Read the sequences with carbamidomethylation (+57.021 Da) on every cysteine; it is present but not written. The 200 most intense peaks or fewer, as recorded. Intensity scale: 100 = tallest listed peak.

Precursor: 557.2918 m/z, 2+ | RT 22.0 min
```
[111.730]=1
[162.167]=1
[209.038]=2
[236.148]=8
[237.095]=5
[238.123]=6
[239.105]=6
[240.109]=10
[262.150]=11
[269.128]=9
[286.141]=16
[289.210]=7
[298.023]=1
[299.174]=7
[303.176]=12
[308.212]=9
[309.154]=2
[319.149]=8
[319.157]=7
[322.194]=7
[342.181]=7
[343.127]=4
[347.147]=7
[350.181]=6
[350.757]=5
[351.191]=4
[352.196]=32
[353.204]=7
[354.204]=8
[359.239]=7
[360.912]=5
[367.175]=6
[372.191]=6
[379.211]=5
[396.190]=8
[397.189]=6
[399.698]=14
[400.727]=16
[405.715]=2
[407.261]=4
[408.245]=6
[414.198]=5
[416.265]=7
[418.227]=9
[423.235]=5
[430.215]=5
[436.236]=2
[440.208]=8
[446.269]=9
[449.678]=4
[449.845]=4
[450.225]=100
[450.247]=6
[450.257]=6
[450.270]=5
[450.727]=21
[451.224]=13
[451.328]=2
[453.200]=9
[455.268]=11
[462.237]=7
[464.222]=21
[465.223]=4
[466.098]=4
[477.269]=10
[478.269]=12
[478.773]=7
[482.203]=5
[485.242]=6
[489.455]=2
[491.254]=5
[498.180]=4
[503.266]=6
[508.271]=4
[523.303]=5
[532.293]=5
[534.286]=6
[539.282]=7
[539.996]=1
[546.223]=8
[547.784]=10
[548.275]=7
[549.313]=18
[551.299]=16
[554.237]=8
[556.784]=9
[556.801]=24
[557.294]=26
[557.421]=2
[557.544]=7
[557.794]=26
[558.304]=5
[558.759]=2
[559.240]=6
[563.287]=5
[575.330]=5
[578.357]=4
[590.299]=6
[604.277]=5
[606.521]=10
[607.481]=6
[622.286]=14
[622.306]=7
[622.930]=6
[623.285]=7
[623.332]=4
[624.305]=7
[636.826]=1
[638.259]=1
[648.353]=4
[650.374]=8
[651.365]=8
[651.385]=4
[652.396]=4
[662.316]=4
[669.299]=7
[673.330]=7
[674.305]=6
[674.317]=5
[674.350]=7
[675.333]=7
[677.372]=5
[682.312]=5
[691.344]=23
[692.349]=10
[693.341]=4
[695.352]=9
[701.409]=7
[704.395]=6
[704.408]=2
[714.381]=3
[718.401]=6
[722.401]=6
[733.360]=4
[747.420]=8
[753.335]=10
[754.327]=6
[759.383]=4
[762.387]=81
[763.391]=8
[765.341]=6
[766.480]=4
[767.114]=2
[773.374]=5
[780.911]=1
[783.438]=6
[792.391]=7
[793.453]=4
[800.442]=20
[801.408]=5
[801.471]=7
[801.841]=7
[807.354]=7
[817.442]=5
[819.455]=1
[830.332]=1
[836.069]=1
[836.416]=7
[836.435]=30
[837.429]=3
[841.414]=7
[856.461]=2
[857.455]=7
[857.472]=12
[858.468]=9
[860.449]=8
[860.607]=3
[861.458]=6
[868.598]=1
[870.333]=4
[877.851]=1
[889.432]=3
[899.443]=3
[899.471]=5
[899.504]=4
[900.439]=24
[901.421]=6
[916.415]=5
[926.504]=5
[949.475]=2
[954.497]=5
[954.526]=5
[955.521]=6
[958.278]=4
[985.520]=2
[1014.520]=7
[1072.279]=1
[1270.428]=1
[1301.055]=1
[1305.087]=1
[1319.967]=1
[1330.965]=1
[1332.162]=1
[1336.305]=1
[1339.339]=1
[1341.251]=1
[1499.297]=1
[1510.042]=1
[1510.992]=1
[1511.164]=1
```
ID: TLHAQVADMK (confident)
Modified residues: none; Molecular formula: C47H80N14O15S; Calculated mass: 1112.5648 Da; Explained intensity: 31%; Cleavages seen: 6 of 9; Organism: Homo sapiens; Order not shown by the fragments: T1-L2, A7-D8, M9-K10
Fragment annotation: 286.141 is int(VAD); 299.174 is int(AQV); 352.196 is b_3; 423.235 is b_4; 436.236 is int(HAQV); 450.225 is y_8(2+); 450.247 is int(LHAQ); 464.222 is y_4; 465.223 is y_4+i; 523.303 is a_5; 548.275 is parent-H2O(2+); 551.299 is b_5; 557.294 is parent(2+); 557.794 is parent(2+)+i; 563.287 is y_5; 650.374 is b_6; 673.330 is y_6-H2O; 674.305 is y_6-NH3; 691.344 is y_6; 692.349 is y_6+i; 762.387 is y_7; 763.391 is y_7+i; 836.435 is b_8; 899.443 is y_8; 949.475 is b_9-H2O

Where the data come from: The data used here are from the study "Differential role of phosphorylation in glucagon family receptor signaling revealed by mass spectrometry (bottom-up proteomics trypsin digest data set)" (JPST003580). The sample was taken from Homo sapiens. The proteins underwent trypsin digestion.